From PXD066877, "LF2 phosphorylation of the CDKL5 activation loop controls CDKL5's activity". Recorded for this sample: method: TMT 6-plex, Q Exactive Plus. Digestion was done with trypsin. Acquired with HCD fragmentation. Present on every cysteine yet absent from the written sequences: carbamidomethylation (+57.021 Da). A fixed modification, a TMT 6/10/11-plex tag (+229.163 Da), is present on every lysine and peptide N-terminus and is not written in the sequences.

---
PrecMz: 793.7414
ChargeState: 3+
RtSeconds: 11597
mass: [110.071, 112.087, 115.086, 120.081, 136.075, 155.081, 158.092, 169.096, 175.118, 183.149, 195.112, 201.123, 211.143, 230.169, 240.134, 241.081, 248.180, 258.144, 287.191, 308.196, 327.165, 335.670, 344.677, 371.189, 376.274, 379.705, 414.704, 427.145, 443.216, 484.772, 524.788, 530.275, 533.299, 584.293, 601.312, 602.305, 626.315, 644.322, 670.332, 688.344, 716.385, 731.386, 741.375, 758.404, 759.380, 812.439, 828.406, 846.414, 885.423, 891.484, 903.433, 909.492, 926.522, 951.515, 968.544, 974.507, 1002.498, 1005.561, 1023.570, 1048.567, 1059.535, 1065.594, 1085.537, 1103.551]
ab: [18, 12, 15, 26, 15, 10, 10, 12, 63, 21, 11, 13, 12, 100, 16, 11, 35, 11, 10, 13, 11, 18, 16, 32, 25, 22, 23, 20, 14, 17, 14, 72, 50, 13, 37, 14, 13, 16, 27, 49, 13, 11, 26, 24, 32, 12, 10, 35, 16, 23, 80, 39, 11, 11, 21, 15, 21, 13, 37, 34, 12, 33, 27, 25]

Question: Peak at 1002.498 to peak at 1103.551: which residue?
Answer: The gap amounts to 101.053; the matching residue is threonine (T) at residue mass 101.048.

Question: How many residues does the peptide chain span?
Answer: Residues: 21.

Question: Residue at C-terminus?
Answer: Arginine, written R.

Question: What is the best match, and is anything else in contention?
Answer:
1. GGADASASGVTLPPIPS[+79.9663]FNRR (confidence 99%)

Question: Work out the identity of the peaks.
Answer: 112.087 (immonium R-NH3), 120.081 (immonium F), 158.092 (y1-NH3), 175.118 (y1), 183.149 (int(LP-CO)), 195.112 (int(PP)), 201.123 (int(VT)), 211.143 (int(LP)), 230.169 (cleaved tag), 240.134 (int(GVT-H2O)), 258.144 (int(GVT)), 287.191 (b1), 308.196 (int(LPP)), 379.705 (y6-H3PO4^2), 484.772 (y8-H3PO4^2), 530.275 (b4), 533.299 (y9-H3PO4^2), 601.312 (b5), 670.332 (b6-H2O), 688.344 (b6), 731.386 (a7), 741.375 (b7-H2O), 758.404 (y6-H3PO4), 759.380 (b7), 828.406 (b8-H2O), 846.414 (b8), 885.423 (b9-H2O), 903.433 (b9), 968.544 (y8-H3PO4), 974.507 (a10), 1002.498 (b10), 1065.594 (y9-H3PO4), 1085.537 (b11-H2O), 1103.551 (b11)

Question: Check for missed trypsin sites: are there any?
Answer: 1, C-terminal to R20.

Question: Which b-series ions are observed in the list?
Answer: b1, b4, b5, b6, b7, b8, b9, b10 and b11.

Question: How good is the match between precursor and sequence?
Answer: Expected m/z 793.7388; deviation +3.2 ppm.

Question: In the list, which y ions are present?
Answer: y1.